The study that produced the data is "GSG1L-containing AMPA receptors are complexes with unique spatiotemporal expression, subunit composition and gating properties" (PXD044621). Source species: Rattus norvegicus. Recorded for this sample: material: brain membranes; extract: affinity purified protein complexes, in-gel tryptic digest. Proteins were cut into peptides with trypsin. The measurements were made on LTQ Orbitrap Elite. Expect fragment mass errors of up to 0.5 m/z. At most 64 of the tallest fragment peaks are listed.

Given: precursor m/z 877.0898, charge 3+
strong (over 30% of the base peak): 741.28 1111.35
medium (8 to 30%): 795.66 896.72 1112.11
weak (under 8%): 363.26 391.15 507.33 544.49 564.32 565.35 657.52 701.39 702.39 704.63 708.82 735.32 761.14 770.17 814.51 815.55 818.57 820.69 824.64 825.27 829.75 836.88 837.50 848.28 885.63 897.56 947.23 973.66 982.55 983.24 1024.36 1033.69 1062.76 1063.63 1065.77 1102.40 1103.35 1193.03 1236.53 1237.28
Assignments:
* 564.32 = y5
* 701.39 = y6 +H
* 814.51 = y7 +L
* 896.72 = y17++
* 947.23 = y18++ +T
* 982.55 = y19++ +A
* 1062.76 = y20++ +C[Carbamidomethyl]
* 1111.35 = y21++ +P
* 741.28 = y21+++
* 1193.03 = y22++ +Y
* 795.66 = y22+++
* 1236.53 = y23++ +S
* 824.64 = y23+++
* 1033.69 = b20++
* 565.35 = y5 isotope
* 702.39 = y6 isotope
Top hit: SASYPC[Carbamidomethyl]ATPRPGAPETTALHGGFQR (0.99)
Molecular formula: C113H173N35O36S
Theoretical neutral mass: 2628.2503 Da
Explained intensity: 77%
Backbone bonds with an ion: 10 of 24
Stretches of unproven order: S1-A2, P9-A18, G21-R25